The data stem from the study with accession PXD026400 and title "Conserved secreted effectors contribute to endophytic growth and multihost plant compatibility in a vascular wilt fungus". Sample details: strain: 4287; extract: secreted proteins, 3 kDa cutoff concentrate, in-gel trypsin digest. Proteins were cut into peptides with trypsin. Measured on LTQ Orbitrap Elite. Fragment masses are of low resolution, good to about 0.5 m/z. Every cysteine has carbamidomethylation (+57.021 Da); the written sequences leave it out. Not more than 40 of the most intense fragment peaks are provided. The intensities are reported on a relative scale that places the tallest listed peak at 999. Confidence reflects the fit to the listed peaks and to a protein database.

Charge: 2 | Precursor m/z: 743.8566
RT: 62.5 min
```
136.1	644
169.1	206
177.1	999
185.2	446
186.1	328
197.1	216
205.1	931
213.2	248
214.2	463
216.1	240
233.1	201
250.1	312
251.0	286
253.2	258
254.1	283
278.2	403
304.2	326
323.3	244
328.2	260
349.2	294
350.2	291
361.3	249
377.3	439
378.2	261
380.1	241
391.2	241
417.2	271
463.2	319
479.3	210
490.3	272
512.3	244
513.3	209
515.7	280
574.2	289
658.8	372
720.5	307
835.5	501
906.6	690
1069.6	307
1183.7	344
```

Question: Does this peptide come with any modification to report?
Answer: Negative.

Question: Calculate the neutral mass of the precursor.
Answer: Taking the proton mass 1.00728 off the m/z and then multiplying by 2 gives 1485.699 Da.

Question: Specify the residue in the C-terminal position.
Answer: That is lysine (K).

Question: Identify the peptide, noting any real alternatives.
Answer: {"GFVNYADTELTEK": "99%"}

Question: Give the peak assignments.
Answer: 377.3 = y3, 490.3 = y4, 720.5 = y6, 835.5 = y7, 906.6 = y8, 1069.6 = y9, 1183.7 = y10, 205.1 = b2, 304.2 = b3, 177.1 = a2, 136.1 = Imm-Y

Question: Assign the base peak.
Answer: m/z 177.1 is identified as a2, representing the first 2 residues (GF), charge 1+, minus CO.

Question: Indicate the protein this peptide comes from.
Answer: FAD-binding PCMH-type domain-containing protein (FOXG_03535, A0A0J9ULH8), residues 450 to 462.

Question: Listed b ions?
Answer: b2 and b3.